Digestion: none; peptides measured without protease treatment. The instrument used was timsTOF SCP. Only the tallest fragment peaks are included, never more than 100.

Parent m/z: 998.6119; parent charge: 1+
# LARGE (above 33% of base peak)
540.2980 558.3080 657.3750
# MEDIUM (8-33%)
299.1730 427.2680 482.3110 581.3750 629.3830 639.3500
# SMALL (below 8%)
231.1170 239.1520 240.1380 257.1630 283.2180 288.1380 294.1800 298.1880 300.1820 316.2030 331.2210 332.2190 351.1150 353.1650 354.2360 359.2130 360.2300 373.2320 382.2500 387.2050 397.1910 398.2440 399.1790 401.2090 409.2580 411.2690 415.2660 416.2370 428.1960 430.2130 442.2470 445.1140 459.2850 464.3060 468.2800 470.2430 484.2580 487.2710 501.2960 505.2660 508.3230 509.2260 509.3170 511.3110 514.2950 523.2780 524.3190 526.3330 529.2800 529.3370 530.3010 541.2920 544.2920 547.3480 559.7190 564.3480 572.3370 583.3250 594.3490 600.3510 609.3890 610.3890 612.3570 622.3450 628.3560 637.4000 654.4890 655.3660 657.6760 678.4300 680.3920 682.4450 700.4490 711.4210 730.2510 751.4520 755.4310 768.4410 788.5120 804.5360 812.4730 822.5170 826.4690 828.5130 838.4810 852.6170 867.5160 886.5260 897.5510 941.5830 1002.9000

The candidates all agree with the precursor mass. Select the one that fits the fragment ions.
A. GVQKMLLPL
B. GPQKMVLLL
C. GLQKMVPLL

Chosen: C (GLQKMVPLL). Series b and y, matched ions: 4 for A, 2 for B and 9 for C.

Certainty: confident
Interpreted peaks:
231.1170,internal-MV
257.1630,internal-QK
299.1730,b(3)
300.1820,b(3) isotope
359.2130,internal-KMV
409.2580,b(4)-H2O
427.2680,b(4)
487.2710,internal-QKMV
540.2980,b(5)-H2O
541.2920,b(5)-NH3
558.3080,b(5)
572.3370,y(5)
629.3830,a(6)
639.3500,b(6)-H2O
657.3750,b(6)
700.4490,y(6)
828.5130,y(7)
867.5160,b(8)
941.5830,y(8)